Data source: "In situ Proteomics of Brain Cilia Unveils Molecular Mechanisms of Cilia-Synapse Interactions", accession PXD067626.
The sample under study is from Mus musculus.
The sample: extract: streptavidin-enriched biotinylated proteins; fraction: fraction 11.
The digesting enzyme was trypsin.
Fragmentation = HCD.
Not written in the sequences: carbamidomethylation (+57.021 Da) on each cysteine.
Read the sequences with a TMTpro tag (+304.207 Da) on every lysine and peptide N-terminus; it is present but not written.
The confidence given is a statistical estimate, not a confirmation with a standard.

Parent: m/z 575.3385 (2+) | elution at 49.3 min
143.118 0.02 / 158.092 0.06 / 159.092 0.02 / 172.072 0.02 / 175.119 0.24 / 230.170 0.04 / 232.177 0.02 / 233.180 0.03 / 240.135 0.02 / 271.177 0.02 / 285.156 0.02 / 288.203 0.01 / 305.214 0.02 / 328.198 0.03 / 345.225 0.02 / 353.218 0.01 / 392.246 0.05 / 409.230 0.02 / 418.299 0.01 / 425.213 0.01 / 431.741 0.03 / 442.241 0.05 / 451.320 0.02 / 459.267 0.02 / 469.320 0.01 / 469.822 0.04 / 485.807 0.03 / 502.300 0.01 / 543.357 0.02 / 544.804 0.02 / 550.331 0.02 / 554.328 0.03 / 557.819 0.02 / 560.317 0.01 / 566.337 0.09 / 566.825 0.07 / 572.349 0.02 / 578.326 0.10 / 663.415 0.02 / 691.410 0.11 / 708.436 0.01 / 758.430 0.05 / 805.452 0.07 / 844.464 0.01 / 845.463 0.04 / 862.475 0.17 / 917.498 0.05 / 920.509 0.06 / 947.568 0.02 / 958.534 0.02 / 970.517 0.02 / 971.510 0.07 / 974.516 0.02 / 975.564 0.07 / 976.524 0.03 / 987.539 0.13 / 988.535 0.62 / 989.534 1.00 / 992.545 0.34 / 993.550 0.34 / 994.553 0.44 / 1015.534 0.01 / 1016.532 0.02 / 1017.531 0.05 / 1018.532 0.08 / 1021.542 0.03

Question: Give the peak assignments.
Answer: 175.119 = y1 | 288.203 = y2 | 345.225 = y3 | 459.267 = y4 | 572.349 = y5 | 758.430 = y6 | 392.246 = b1 | 578.326 = b2 | 691.410 = b3 | 805.452 = b4 | 862.475 = b5 | 975.564 = b6 | 158.092 = y1-NH3 | 271.177 = y2-NH3 | 328.198 = y3-NH3 | 442.241 = y4-NH3 | 560.317 = b2-H2O | 844.464 = b5-H2O | 958.534 = b6-NH3 | 550.331 = a2 | 663.415 = a3 | 947.568 = a6 | 566.337 = p-H2O++ | 566.825 = p-NH3++ | 285.156 = ING internal | 159.092 = imm. W | 305.214 = whole tag

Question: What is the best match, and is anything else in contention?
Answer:
#1 SWINGIR [confident]